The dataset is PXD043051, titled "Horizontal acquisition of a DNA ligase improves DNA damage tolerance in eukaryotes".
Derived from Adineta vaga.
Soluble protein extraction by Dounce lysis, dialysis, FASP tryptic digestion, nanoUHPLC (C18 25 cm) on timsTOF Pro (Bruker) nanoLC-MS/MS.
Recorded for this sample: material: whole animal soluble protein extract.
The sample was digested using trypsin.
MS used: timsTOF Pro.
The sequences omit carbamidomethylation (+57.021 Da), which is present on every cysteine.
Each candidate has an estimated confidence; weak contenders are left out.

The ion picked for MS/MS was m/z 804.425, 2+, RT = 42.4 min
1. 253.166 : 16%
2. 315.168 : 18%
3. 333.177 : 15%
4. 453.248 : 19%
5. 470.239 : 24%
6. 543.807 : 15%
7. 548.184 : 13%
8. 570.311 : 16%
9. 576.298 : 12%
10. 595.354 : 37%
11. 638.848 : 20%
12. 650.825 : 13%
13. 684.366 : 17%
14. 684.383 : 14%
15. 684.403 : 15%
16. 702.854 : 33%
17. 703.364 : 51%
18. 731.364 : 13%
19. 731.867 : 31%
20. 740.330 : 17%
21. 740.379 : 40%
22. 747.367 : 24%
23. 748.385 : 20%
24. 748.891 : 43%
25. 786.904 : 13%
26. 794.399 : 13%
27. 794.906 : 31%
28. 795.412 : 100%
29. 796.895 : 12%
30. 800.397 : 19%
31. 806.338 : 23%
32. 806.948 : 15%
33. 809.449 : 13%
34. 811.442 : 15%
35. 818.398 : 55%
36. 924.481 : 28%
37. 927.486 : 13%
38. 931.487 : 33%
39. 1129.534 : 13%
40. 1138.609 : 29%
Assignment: IRPLDVDDLTHEGK (leaning, 65%) or LRPLDVDDLTHEGK (doubtful, 30%)
Ions assigned for the leading candidate:
| m/z | ion |
|---|---|
| 795.412 | precursor-H2O++ |
| 595.354 | b5+ |
| 702.854 | b12++ |
| 1138.609 | b10+ |
| 924.481 | b8+ |
| 470.239 | y4+ |
| 315.168 | y3-H2O+ |
| 684.366 | y6+ |
| 253.166 | b2-NH3+ |
| 333.177 | y3+ |
| 809.449 | b7+ |
| 731.364 | b13++ |